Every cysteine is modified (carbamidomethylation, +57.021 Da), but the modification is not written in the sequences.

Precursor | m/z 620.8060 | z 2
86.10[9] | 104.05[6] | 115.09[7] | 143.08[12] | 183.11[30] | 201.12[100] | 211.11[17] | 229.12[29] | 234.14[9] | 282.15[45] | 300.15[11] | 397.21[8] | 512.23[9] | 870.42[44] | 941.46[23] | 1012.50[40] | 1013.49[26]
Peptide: EVAAGSTLDYSK, secure
Elemental formula: C53H85N13O21; Bonds covered: 6 of 11; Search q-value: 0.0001; Source protein: Dual function enzyme: UDP-glucose 4-epimerase (GALE3, B8C6W7); Order not shown by the fragments: E1-V2, G5-L8, S11-K12
Ions assigned: 201.12 = a2+; 282.15 = b3-H2O+; 870.42 = y8+; 229.12 = b2+; 941.46 = y9+; 211.11 = b2-H2O+; 143.08 = int AA; 300.15 = b3+; 512.23 = y4+; 86.10 = imm L/I; 234.14 = y2+; 397.21 = y3+; 115.09 = int AA-CO

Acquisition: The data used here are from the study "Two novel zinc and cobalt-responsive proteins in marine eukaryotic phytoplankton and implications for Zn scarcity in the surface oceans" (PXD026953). Recorded for this sample: organism: Thalassiosira pseudonana; strain: CCMP1335; material: whole cells; treatment: zinc added (no cobalt); time: log phase; medium: EDTA-buffered trace metal seawater medium. Protease used: trypsin. The instrument in this experiment was Q Exactive.